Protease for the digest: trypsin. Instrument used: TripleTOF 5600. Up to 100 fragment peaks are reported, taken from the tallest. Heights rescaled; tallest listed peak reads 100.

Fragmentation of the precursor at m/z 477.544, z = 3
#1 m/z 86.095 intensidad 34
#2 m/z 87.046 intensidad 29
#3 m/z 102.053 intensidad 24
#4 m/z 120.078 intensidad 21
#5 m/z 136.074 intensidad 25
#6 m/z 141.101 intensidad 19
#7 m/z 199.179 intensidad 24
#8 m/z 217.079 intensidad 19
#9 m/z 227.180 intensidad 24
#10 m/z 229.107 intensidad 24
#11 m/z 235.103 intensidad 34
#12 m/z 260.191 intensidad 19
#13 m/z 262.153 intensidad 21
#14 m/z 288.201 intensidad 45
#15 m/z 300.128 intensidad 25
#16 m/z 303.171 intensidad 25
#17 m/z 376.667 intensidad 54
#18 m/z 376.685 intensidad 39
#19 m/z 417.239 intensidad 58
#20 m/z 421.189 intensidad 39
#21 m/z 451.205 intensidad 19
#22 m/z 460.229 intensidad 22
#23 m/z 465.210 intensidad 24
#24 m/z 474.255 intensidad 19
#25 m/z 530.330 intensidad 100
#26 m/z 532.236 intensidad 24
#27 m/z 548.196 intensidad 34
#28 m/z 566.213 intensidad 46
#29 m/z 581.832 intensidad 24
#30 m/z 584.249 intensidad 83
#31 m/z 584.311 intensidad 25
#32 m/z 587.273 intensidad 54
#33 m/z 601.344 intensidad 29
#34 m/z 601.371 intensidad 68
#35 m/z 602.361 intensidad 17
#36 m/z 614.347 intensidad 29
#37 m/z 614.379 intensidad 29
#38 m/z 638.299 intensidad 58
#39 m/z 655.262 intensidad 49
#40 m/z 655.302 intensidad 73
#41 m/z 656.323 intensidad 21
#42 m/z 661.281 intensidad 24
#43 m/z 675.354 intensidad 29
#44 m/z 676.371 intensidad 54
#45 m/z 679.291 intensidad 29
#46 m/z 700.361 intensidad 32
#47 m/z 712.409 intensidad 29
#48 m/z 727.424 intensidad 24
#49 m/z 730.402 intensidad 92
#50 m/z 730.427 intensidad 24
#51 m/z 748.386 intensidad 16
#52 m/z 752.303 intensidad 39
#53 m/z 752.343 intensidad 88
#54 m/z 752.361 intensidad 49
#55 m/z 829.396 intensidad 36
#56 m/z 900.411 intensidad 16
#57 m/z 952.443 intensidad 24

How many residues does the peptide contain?
Residue count: 12.

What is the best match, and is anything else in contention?
SEDFSLPAYMDR
ID confidence: 99%
Next best: n/a

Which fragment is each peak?
86.095 (imm L/I), 102.053 (imm E), 120.078 (imm F), 136.074 (imm Y), 217.079 (b2), 376.667 (y6^2+), 421.189 (y3), 548.196 (b5-H2O), 566.213 (b5), 584.249 (y4), 661.281 (b6-H2O), 679.291 (b6), 752.343 (y6), 952.443 (y8)